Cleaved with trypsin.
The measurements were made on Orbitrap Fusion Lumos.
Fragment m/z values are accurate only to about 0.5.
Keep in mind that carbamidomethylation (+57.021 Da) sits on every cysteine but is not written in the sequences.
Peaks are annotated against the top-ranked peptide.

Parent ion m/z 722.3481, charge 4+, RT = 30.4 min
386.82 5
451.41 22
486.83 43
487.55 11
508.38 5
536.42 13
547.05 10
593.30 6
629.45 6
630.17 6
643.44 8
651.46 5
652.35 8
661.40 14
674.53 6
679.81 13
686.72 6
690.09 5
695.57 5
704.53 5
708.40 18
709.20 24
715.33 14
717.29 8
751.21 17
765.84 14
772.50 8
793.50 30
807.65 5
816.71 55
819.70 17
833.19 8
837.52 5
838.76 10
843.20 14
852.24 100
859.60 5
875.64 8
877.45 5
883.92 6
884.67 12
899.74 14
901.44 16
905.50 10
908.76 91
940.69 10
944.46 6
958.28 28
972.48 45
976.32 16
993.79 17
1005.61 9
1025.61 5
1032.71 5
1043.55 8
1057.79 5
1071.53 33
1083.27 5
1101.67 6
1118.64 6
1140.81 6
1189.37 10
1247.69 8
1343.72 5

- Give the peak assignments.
  386.82,b6++
451.41,b7++
486.83,b8++
536.42,b9++
629.45,y10++
643.44,b5
674.53,y6
679.81,y11++
708.40,y12++
765.84,y13++
772.50,b6
816.71,y14++
837.52,y7
843.20,y15-H2O++ or b22+++
852.24,y15++
884.67,b16-H2O++
901.44,b7
908.76,y16++
944.46,a8
958.28,y17++
972.48,b8
993.79,y18++
1025.61,b18++
1043.55,a9
1071.53,b9
1101.67,y9

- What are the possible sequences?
  RHYADEEAVLATDGTRYTYAELGER (very strong, 99%)

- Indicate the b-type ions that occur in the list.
  b5, b6, b7, b8, b9 and b18.

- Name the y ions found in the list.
  y6, y7, y9, y10, y11, y12, y13, y14, y15, y16, y17 and y18.